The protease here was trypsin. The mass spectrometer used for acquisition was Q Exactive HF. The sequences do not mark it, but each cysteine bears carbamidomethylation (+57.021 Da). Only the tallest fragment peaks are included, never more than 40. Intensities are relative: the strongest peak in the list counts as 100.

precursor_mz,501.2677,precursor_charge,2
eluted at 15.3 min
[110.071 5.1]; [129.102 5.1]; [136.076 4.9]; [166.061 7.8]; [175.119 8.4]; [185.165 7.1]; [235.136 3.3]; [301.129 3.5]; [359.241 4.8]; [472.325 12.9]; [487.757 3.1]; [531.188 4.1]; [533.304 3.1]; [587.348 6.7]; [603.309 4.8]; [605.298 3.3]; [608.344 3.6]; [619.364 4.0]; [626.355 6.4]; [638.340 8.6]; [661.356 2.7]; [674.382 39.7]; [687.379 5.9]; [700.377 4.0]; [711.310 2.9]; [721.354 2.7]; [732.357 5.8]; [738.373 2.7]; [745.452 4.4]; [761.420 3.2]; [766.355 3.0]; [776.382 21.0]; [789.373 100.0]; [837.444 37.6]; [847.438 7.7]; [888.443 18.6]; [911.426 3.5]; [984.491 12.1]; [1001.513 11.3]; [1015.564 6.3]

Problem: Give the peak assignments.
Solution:
mz,ion
175.119,y1
359.241,y3
603.309,y5
732.357,y6
789.373,y7
888.443,y8
738.373,b7-H2O
185.165,a2

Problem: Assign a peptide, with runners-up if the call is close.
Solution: LVGEEDLAR 0.99

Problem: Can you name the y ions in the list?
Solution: y1, y3, y5, y6, y7 and y8.